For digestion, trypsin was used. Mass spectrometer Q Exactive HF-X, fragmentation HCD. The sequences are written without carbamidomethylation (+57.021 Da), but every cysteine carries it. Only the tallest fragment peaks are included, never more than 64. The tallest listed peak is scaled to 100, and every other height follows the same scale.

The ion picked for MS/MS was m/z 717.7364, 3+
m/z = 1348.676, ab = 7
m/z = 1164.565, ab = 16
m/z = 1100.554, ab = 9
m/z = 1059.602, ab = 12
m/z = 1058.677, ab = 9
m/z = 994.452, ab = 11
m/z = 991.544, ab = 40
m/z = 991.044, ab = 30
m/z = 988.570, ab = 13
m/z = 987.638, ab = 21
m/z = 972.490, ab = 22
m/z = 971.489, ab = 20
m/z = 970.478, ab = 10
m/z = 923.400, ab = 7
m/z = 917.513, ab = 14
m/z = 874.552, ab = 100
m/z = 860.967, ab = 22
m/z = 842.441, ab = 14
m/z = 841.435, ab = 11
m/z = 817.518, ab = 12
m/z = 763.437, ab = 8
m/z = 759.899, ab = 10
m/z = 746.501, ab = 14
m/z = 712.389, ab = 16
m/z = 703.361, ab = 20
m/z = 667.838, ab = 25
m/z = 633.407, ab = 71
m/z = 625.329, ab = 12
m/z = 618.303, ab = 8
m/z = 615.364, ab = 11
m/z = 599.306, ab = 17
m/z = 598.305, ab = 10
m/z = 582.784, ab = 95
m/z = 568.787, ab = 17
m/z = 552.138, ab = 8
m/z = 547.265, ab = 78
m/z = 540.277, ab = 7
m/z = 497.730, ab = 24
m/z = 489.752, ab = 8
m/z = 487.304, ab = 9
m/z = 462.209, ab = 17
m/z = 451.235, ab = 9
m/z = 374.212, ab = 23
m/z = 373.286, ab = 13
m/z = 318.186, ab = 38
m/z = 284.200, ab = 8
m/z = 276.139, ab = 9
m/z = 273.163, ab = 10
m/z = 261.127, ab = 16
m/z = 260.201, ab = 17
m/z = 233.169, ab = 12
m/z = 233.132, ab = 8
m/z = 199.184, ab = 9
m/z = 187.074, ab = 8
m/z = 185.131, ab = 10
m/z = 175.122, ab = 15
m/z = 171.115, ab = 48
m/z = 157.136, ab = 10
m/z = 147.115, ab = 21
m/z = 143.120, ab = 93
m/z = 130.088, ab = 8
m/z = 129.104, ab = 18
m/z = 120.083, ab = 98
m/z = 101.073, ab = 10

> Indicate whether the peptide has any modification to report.
Modifications to report: none.

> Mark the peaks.
147.115 is y1 +K, 260.201 is y2 +L, 373.286 is y3 +L, 633.407 is y5 +PY, 874.552 is y8 +GAL, 987.638 is y9 +I, 1058.677 is y10 +A, 860.967 is y16²⁺, 917.513 is y17²⁺ +L, 991.044 is y18²⁺ +F, 171.115 is b2 +AV, 318.186 is b3 +F, 712.389 is b7, 489.752 is b9²⁺ +HE, 547.265 is b10²⁺ +D, 1164.565 is b11 +A, 582.784 is b11²⁺, 667.838 is b13²⁺ +IG, 703.361 is b14²⁺ +A, 759.899 is b15²⁺ +L, 129.104 is y1-H2O, 130.088 is y1-NH3, 143.120 is a2, 157.136 is int AI-CO, 185.131 is int AI, 187.074 is int DA, 233.132 is int PY-CO, 261.127 is int PY, 374.212 is int LPY, 120.083 is immonium F, 991.544 is y18²⁺ iso1

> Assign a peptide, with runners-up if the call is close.
AVFLSHGHEDAIGALPYLLK
Confidence: almost certain